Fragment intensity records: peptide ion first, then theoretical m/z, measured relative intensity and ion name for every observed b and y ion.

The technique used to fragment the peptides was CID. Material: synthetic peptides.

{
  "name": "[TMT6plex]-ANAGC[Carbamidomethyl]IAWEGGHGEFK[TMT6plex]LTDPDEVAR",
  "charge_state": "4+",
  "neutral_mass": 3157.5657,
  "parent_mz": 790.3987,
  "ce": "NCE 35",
  "peak_mz": [345.224, 415.250, 474.267, 486.287, 543.309, 614.990, 633.997, 653.004, 686.347, 696.018, 703.339, 715.363, 727.346, 753.058, 755.857, 758.045, 760.420, 781.724, 801.374, 816.424, 819.418, 820.378, 824.941, 853.452, 887.461, 893.912, 895.776, 902.421, 921.981, 938.790, 950.492, 953.462, 971.813, 979.003, 995.492, 1015.505, 1043.524, 1073.540, 1136.563, 1172.082, 1202.583, 1228.624, 1259.604, 1316.625],
  "y": [2, 1, 9, 2, 4, 7, 2, 11, 51, 3, 12, 6, 6, 8, 2, 21, 5, 5, 2, 8, 11, 7, 100, 11, 20, 1, 16, 3, 10, 7, 4, 2, 2, 16, 5, 2, 19, 4, 19, 4, 6, 1, 2, 3],
  "annotation": ["y3", "b2", "y4", "b3", "b4", "y14^3", "y15^3", "y16^3", "y6", "y17^3", "b5", "b16^3", "b12^2", "b17^3", "b13^2", "y18^3", "y11^2", "y19^3", "y7", "b6", "y20^3", "b14^2", "y12^2", "y13^2", "b7", "b15^2", "b21^3", "y8", "y14^2", "b22^3", "y15^2", "y24^3", "b23^3", "y16^2", "b24^3", "y9", "y17^2", "b8", "y18^2", "y19^2", "b9", "y20^2", "b10", "b11"]
}

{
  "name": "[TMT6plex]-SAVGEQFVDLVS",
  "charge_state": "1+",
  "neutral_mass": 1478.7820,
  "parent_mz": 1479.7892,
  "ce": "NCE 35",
  "peak_mz": [487.308, 544.329, 673.372, 801.430, 948.499, 1047.567, 1162.594, 1163.594, 1275.678, 1374.747],
  "y": [5, 2, 12, 20, 29, 32, 100, 5, 72, 94],
  "annotation": ["b3", "b4", "b5", "b6", "b7", "b8", "b9", "y11", "b10", "b11"]
}

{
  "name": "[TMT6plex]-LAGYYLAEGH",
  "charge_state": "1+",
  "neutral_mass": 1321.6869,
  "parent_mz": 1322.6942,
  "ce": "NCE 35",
  "peak_mz": [414.291, 471.313, 526.262, 634.376, 689.325, 797.440, 852.389, 909.410, 910.524, 980.447, 981.561, 1110.603, 1167.625],
  "y": [5, 10, 2, 37, 3, 73, 2, 10, 82, 11, 74, 100, 65],
  "annotation": ["b2", "b3", "y5", "b4", "y6", "b5", "y7", "y8", "b6", "y9", "b7", "b8", "b9"]
}

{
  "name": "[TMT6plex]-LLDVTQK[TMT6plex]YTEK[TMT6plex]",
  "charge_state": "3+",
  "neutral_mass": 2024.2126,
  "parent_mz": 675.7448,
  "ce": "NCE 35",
  "peak_mz": [343.254, 376.276, 456.338, 505.318, 563.847, 571.365, 606.366, 627.877, 628.903, 678.400, 710.434, 727.935, 760.958, 769.429, 771.481, 785.448, 825.479, 841.990, 899.540, 1126.687],
  "y": [13, 26, 7, 6, 11, 57, 12, 6, 20, 1, 12, 100, 5, 18, 5, 23, 21, 40, 8, 2],
  "annotation": ["b1", "y1", "b2", "y2", "y5^2", "b3", "y3", "y6^2", "b7^2", "y7^2", "b8^2", "y8^2", "b9^2", "y4", "b5", "y9^2", "b10^2", "y10^2", "b6", "y5"]
}

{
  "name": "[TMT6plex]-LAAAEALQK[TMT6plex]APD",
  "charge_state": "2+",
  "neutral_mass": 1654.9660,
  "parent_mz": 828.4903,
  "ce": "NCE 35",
  "peak_mz": [343.254, 414.291, 450.771, 485.328, 486.290, 550.811, 556.366, 586.330, 621.848, 657.367, 659.393, 677.927, 685.408, 713.445, 756.445, 761.971, 787.451, 869.529, 900.535, 971.572, 997.588, 1100.615, 1171.652, 1242.689, 1313.726, 1354.846, 1425.883],
  "y": [17, 12, 3, 12, 14, 3, 10, 4, 7, 12, 14, 64, 19, 100, 15, 94, 18, 11, 8, 10, 11, 10, 7, 10, 7, 4, 8],
  "annotation": ["b1", "b2", "y6^2", "b3", "y7^2", "y8^2", "b4", "y9^2", "y10^2", "y11^2", "y4", "b9^2", "b5", "b10^2", "b6", "b11^2", "y5", "b7", "y6", "y7", "b8", "y8", "y9", "y10", "y11", "b9", "b10"]
}

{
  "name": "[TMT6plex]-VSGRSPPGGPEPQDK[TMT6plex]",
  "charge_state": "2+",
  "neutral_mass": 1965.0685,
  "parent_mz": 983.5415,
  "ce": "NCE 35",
  "peak_mz": [329.239, 376.276, 416.271, 473.292, 491.303, 625.838, 629.393, 716.425, 738.394, 747.399, 775.910, 795.907, 813.478, 819.426, 942.509, 967.552, 999.531, 1024.574, 1056.552, 1121.626, 1153.605, 1250.658, 1337.690, 1475.780, 1493.791, 1550.812, 1590.807, 1637.844],
  "y": [4, 42, 2, 2, 5, 8, 13, 71, 2, 2, 5, 100, 2, 10, 6, 5, 5, 5, 7, 2, 7, 80, 9, 5, 3, 3, 80, 8],
  "annotation": ["b1", "y1", "b2", "b3", "y2", "b11^2", "b4", "b5", "b13^2", "y12^2", "y13^2", "b14^2", "b6", "y14^2", "y6", "b8", "y7", "b9", "y8", "b10", "y9", "y10", "y11", "b13", "y12", "y13", "b14", "y14"]
}

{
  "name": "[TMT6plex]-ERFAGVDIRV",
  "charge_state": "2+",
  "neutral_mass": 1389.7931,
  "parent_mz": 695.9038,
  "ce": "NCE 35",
  "peak_mz": [387.271, 502.298, 515.314, 516.801, 559.314, 601.367, 637.364, 662.382, 889.509, 1004.536, 1032.595],
  "y": [64, 3, 1, 3, 2, 1, 20, 1, 1, 100, 1],
  "annotation": ["y3", "y4", "b2", "y9^2", "b8^2", "y5", "b9^2", "b3", "b6", "b7", "y9"]
}

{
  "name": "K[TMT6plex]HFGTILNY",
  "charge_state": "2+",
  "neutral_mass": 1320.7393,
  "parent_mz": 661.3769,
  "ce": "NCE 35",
  "peak_mz": [296.124, 350.211, 400.734, 409.208, 457.276, 495.324, 513.819, 522.292, 570.840, 623.340, 642.393, 699.414, 800.462, 827.430, 913.546, 1026.630],
  "y": [3, 1, 8, 3, 34, 21, 65, 2, 100, 1, 6, 2, 4, 7, 12, 4],
  "annotation": ["y2", "b4^2", "b5^2", "y3", "b6^2", "b2", "b7^2", "y4", "b8^2", "y5", "b3", "b4", "b5", "y7", "b6", "b7"]
}

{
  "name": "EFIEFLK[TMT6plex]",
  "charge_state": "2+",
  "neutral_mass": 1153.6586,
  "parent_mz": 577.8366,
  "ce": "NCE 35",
  "peak_mz": [277.118, 376.276, 383.239, 390.202, 439.781, 489.360, 513.315, 519.245, 636.428, 666.313, 765.471, 779.397, 878.555],
  "y": [9, 100, 2, 8, 2, 53, 2, 12, 31, 12, 15, 12, 3],
  "annotation": ["b2", "y1", "y4^2", "b3", "y5^2", "y2", "y6^2", "b4", "y3", "b5", "y4", "b6", "y5"]
}

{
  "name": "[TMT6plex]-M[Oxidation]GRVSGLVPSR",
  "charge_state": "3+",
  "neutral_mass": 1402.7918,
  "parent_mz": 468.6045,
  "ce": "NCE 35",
  "peak_mz": [175.119, 180.106, 229.640, 262.151, 286.182, 295.668, 345.202, 358.208, 359.204, 377.206, 388.718, 407.743, 417.229, 434.227, 458.272, 473.771, 485.793, 514.304, 523.305, 571.356, 571.831, 615.347, 628.378, 715.410, 814.478, 946.534, 1045.603],
  "y": [35, 1, 10, 3, 17, 25, 5, 3, 67, 8, 5, 2, 5, 4, 51, 19, 3, 41, 96, 15, 10, 100, 25, 23, 20, 2, 2],
  "annotation": ["y1", "y3^2", "y4^2", "y2", "y5^2", "b3^2", "b4^2", "y7^2", "y3", "b1", "b5^2", "y8^2", "b6^2", "b2", "y4", "b7^2", "y9^2", "y10^2", "b8^2", "y5", "b9^2", "b10^2", "y6", "y7", "y8", "b7", "b8"]
}

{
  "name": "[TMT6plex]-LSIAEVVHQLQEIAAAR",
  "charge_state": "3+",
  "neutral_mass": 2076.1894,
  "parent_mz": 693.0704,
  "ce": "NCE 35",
  "peak_mz": [246.156, 317.193, 343.254, 379.711, 388.230, 430.286, 500.283, 501.314, 539.827, 543.370, 568.812, 603.856, 614.407, 618.346, 630.357, 660.398, 667.881, 724.427, 732.402, 743.450, 758.416, 767.920, 788.948, 842.518, 845.490, 867.979, 871.500, 881.009, 916.528, 941.587, 952.046, 999.558, 1078.646, 1136.617, 1235.686],
  "y": [2, 4, 3, 1, 9, 2, 2, 18, 32, 5, 66, 100, 5, 9, 21, 32, 14, 21, 1, 43, 42, 3, 34, 41, 16, 6, 64, 9, 7, 72, 7, 46, 5, 20, 3],
  "annotation": ["y2", "y3", "b1", "y7^2", "y4", "b2", "y9^2", "y5", "b8^2", "b3", "y10^2", "b9^2", "b4", "y11^2", "y6", "b10^2", "y12^2", "b11^2", "y13^2", "b5", "y7", "y14^2", "b12^2", "b6", "b13^2", "y16^2", "y8", "b14^2", "b15^2", "b7", "b16^2", "y9", "b8", "y10", "y11"]
}

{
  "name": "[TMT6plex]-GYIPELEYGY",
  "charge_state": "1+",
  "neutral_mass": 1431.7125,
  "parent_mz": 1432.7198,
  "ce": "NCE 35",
  "peak_mz": [450.255, 563.339, 644.293, 660.392, 789.434, 870.388, 902.518, 983.472, 1031.561, 1146.535, 1194.624, 1251.646],
  "y": [27, 79, 1, 2, 41, 26, 36, 5, 100, 1, 70, 77],
  "annotation": ["b2", "b3", "y5", "b4", "b5", "y7", "b6", "y8", "b7", "y9", "b8", "b9"]
}

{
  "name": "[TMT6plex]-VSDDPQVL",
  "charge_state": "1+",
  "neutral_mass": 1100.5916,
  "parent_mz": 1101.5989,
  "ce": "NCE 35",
  "peak_mz": [329.239, 416.271, 531.298, 646.325, 743.377, 871.436, 970.504],
  "y": [2, 3, 31, 100, 1, 20, 43],
  "annotation": ["b1", "b2", "b3", "b4", "b5", "b6", "b7"]
}

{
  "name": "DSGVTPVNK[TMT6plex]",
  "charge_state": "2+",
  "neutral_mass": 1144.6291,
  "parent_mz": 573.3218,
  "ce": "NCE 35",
  "peak_mz": [260.088, 343.724, 359.156, 376.276, 394.247, 443.782, 460.204, 472.292, 490.319, 515.808, 557.257, 589.387, 656.325, 686.440, 770.368, 787.488],
  "y": [4, 14, 12, 7, 35, 2, 42, 6, 13, 2, 2, 2, 6, 100, 3, 41],
  "annotation": ["b3", "y4^2", "b4", "y1", "y5^2", "y6^2", "b5", "y7^2", "y2", "y8^2", "b6", "y3", "b7", "y4", "b8", "y5"]
}